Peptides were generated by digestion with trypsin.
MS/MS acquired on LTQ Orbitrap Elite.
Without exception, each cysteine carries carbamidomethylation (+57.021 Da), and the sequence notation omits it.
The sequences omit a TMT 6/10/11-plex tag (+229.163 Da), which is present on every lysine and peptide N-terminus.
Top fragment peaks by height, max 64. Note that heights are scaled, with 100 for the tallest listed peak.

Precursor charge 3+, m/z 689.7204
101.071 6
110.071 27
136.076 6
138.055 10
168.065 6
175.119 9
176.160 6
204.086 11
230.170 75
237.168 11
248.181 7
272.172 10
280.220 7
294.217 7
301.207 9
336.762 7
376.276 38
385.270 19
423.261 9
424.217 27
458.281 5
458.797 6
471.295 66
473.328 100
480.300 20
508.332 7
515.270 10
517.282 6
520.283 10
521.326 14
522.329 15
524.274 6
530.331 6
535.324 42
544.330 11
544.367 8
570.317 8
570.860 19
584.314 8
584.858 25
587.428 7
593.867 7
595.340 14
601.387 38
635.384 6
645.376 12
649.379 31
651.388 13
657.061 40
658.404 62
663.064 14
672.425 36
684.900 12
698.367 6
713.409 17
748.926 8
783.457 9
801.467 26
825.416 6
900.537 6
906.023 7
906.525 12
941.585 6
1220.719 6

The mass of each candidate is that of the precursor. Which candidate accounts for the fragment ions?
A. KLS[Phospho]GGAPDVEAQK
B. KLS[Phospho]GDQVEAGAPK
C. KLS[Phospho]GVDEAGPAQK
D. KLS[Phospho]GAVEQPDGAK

KLS[Phospho]GDQVEAGAPK, choice B. Ion matches (b and y): 3 for A, 13 for B, 5 for C and 3 for D.

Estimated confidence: near certain
Explained peaks: y1 (376.276), y2 (473.328), y2^2 (237.168), y3 (544.367), y4 (601.387), y5 (672.425), y6 (801.467), y7 (900.537), b1 (587.428), b1^2 (294.217), b5^2 (520.283), b6^2 (584.314), b8^2 (698.367), y6-H2O (783.457), b3-H3PO4^2 (385.270), b4-H2O (906.525), b5-H3PO4 (941.585), b5-H3PO4^2 (471.295), b6-H3PO4^2 (535.324), b7-H3PO4^2 (584.858), b8-H3PO4^2 (649.379), b9-H3PO4^2 (684.900), b10-H3PO4^2 (713.409), b11-H3PO4^2 (748.926), prec-H3PO4^3 (657.061), Imm-Q (101.071), intact tag (230.170)